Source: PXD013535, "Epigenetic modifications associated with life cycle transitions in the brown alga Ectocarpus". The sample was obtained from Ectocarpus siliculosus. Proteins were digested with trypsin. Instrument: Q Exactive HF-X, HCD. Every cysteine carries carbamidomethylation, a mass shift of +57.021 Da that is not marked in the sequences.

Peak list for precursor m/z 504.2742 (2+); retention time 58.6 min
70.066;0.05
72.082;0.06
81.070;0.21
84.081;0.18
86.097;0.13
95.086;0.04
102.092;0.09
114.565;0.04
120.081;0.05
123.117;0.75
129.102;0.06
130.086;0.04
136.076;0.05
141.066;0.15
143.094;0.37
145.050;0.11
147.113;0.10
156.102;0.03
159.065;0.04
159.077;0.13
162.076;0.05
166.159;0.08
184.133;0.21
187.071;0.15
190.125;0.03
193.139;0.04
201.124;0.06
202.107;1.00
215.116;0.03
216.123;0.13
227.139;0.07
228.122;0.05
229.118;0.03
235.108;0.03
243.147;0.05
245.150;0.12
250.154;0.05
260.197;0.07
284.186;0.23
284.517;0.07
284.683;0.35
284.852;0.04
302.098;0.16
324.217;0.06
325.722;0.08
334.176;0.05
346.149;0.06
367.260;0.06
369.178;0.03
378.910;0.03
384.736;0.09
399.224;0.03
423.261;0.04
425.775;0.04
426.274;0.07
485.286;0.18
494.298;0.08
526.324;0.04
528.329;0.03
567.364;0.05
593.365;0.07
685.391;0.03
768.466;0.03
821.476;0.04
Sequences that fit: {"ADDLVAYIK": "near certain, 99%"}
Chemical formula: C46H74N10O15
Precursor mass error: +0.3 ppm
Intensity explained: 20%
From protein: Uncharacterized protein (Esi_0283_0013, D8LK88)
Position in protein: 318-326
Neutral mass: 1006.534 Da
Peak labels:
  72.082 Imm-V
  84.081 Imm-K-17
  86.097 Imm-L/I
  129.102 y1-18
  130.086 y1-17
  136.076 Imm-Y
  147.113 y1
  159.077 a2
  187.071 b2
  260.197 y2
  302.098 b3
  423.261 y3
  494.298 y4
  593.365 y5
  821.476 y7